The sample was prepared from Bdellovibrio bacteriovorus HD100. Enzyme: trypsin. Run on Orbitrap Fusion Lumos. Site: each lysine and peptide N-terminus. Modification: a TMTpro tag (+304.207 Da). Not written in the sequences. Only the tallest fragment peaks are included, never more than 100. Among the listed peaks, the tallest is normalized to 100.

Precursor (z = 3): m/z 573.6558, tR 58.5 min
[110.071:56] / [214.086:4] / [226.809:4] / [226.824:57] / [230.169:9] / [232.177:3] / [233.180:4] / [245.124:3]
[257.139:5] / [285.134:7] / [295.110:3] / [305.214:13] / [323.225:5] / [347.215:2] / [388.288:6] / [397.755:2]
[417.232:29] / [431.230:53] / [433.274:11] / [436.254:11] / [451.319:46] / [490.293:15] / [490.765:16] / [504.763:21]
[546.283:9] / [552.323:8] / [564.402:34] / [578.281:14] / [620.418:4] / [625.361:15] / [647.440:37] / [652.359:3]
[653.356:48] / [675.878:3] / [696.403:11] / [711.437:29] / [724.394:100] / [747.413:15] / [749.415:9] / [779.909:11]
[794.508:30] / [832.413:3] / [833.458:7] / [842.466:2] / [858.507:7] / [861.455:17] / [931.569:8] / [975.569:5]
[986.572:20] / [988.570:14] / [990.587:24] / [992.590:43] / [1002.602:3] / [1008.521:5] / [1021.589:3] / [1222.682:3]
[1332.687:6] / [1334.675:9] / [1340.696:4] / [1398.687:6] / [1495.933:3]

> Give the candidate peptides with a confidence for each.
QGYAHFM(+15.99)LK, very high

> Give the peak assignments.
110.071 [Imm-H], 257.139 [int. HF-CO], 285.134 [int. HF], 295.110 [int. FM(+15.99)], 305.214 [whole tag], 431.230 [b_5++], 433.274 [b_1], 451.319 [y_1], 490.293 [b_2], 504.763 [b_6++], 552.323 [precursor-CH4SO+++], 564.402 [y_2], 578.281 [b_7++], 625.361 [a_3], 647.440 [y_3-CH4SO], 653.356 [b_3], 696.403 [a_4], 711.437 [y_3], 724.394 [b_4], 794.508 [y_4-CH4SO], 833.458 [a_5], 858.507 [y_4], 861.455 [b_5], 931.569 [y_5-CH4SO], 1002.602 [y_6-CH4SO], 1008.521 [b_6], 1222.682 [y_8-CH4SO]

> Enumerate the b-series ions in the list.
b1, b2, b3, b4, b5, b6 and b7.

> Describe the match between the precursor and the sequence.
Calculation gives m/z 573.6563, hence an error of -0.9 ppm.

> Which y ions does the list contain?
y1, y2, y3 and y4.